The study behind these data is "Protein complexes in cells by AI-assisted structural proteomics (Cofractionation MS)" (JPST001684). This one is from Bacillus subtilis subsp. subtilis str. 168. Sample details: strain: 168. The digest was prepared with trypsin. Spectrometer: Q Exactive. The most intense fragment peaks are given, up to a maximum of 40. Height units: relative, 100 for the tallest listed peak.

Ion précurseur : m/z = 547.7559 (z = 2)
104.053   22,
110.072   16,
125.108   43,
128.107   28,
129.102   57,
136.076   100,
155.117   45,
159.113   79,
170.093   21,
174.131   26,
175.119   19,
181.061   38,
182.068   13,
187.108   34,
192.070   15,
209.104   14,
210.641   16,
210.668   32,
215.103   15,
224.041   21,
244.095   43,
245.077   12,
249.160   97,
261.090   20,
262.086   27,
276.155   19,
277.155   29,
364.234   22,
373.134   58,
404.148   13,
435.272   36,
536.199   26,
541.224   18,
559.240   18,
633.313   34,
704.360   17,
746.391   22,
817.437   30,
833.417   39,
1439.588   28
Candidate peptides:
1) NM[+15.9949]SIDELEK (fairly confident, 90%)
Modifications: oxidation on M2; Mass error: +1.0 ppm; Backbone bonds with an ion: 4 of 8; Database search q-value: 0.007; Source protein: 1-deoxy-D-xylulose-5-phosphate synthase (dxs, P54523); Location: 14-22; Taxon: Bacillus subtilis; Measured neutral mass: 1093.497 Da; Stretches of unproven order: N1-M2, D5-L7, E8-K9
Explained peaks: 104.05 -> imm. M; 129.10 -> y1-H2O; 262.09 -> b2; 276.16 -> y2; 633.31 -> y5; 746.39 -> y6; 833.42 -> y7